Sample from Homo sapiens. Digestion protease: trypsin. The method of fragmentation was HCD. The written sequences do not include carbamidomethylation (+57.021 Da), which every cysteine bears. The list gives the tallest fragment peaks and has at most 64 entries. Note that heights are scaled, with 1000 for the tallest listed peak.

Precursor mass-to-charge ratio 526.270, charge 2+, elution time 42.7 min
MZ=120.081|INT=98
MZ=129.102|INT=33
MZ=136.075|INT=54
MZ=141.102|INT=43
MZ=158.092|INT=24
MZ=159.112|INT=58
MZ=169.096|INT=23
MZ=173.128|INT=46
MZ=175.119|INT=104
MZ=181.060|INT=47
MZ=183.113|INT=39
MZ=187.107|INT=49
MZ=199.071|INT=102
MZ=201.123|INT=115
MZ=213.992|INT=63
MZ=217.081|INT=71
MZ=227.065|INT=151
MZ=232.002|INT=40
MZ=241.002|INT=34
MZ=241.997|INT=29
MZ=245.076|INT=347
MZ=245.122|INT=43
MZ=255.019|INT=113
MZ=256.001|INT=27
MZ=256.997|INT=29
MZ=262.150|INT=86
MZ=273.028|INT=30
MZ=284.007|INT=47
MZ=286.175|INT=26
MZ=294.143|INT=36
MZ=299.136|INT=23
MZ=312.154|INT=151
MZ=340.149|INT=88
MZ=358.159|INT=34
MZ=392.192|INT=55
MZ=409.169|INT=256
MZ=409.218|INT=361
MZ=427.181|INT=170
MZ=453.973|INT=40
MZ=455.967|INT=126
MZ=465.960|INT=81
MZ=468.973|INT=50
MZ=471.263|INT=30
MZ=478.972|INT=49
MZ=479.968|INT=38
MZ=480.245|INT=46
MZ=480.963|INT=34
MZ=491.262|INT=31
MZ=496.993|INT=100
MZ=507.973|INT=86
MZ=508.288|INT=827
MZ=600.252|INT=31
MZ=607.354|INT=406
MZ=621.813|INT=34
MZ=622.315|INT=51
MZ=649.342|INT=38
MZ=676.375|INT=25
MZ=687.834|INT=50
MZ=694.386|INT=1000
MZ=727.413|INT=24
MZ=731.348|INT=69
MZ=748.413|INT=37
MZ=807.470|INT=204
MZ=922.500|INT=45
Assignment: EDISVVFSR
Confidence: good
Elemental formula: C46H74N12O16
Protein match: Transcription factor RelB (RELB, Q01201)
Neutral mass: 1050.525 Da
Order taken from the database: none
Fragment annotation: {"y6": 694.386, "y4": 508.288, "y5": 607.354, "y3": 409.218, "b2": 245.076, "y7": 807.470, "b4-H2O": 427.181, "b2-H2O": 227.065, "internal-IS": 201.123, "y1": 175.119, "immonium F": 120.081, "b3-H2O": 340.149, "y2": 262.150, "a2": 217.081, "internal-SV-CO": 159.112, "y3-NH3": 392.192, "internal-SV": 187.107, "internal-IS-CO": 173.128, "y8": 922.500, "y2-NH3": 245.122, "internal-IS-H2O": 183.113, "b3": 358.159, "y4-NH3": 491.262, "internal-SVV": 286.175, "y6-H2O": 676.375, "y1-NH3": 158.092, "internal-SV-H2O": 169.096}